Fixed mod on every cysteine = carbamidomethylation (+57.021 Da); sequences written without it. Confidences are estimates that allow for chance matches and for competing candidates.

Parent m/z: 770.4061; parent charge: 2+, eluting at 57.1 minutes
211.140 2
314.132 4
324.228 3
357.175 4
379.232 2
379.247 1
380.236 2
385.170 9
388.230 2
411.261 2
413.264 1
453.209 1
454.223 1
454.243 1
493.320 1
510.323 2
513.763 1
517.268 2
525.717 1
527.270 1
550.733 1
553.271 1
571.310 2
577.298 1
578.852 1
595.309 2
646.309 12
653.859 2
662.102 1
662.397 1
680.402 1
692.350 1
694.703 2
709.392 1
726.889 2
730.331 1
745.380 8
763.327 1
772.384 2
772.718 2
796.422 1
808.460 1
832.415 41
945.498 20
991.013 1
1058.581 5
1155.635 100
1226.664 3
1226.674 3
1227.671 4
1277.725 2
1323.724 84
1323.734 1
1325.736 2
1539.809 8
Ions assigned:
1155.635	y10
1323.724	y12
832.415	y7
945.498	y8
646.309	y5
385.170	b4
745.380	y6
1058.581	y9
314.132	b3
1227.671	y11 13C
357.175	a4
1226.674	y11
324.228	internal PLI
595.309	b6
388.230	y3
653.859	y12-NH3^2
517.268	y4
726.889	y13^2
411.261	internal PLIS
379.232	internal PAPL
577.298	b6-H2O
Candidate: SEPAPLISVEEVNR
Assignment confidence: 99%
Formula: C66H110N18O24
Intensity explained: 84%
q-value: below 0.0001

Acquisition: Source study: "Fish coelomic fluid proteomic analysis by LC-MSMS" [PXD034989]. Protease used: trypsin. Spectrometer: timsTOF Pro.